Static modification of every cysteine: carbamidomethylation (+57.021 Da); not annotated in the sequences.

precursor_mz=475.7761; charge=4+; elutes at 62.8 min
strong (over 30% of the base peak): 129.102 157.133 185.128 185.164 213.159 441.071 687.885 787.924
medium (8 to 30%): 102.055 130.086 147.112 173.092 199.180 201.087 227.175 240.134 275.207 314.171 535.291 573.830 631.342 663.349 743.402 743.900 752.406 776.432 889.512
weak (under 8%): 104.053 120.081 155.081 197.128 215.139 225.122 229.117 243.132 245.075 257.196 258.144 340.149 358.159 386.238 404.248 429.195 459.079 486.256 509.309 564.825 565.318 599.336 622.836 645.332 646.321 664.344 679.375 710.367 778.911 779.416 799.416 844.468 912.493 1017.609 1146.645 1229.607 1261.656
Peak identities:
m/z 102.055: imm E
m/z 104.053: imm M
m/z 129.102: y1-H2O
m/z 130.086: y1-NH3
m/z 147.112: y1
m/z 157.133: LA-CO internal
m/z 173.092: AE-CO internal
m/z 185.128: LA internal
m/z 185.164: a2
m/z 199.180: LL-CO internal
m/z 201.087: AE internal
m/z 213.159: b2
m/z 215.139: EL-CO internal
m/z 225.122: EL-H2O internal
m/z 227.175: LL internal
m/z 229.117: LD internal
m/z 240.134: EK-H2O internal
m/z 243.132: EL internal
m/z 245.075: DE internal
m/z 257.196: y2-H2O
m/z 258.144: EK internal
m/z 275.207: y2
m/z 314.171: LAE internal
m/z 340.149: ELD-H2O internal
m/z 358.159: ELD internal
m/z 386.238: y3-H2O
m/z 404.248: y3
m/z 429.195: AELD internal
m/z 486.256: LDEK internal
m/z 509.309: y8 2+
m/z 535.291: y4
m/z 564.825: y9-H2O 2+
m/z 565.318: y9-NH3 2+
m/z 573.830: y9 2+
m/z 622.836: y10-NH3 2+
m/z 631.342: y10 2+
m/z 645.332: y5-H2O
m/z 646.321: y5-NH3
m/z 663.349: y5
m/z 679.375: y11-NH3 2+
m/z 687.885: y11 2+
m/z 743.402: y12-H2O 2+
m/z 743.900: y12-NH3 2+
m/z 752.406: y12 2+
m/z 776.432: y6
m/z 779.416: y13-NH3 2+
m/z 787.924: y13 2+
m/z 844.468: y14 2+
m/z 889.512: y7
m/z 1017.609: y8
m/z 1146.645: y9
Leading candidate: VLLAELDEKILQMEKK
Conf.: very high
Mods: none | Molecular formula: C85H150N20O26S | Cleavages seen: 14 of 15 | Protein: Coiled-coil domain-containing protein 63 (CCDC63, Q8NA47) | Species: Homo sapiens | Measured neutral mass: 1899.075 Da

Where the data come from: In terms of species, the sample is from Homo sapiens. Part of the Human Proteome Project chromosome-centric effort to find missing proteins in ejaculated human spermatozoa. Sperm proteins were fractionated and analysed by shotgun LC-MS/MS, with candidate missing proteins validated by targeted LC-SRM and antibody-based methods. The sample: material: ejaculated spermatozoa. Enzyme: trypsin. Fragmentation method: HCD.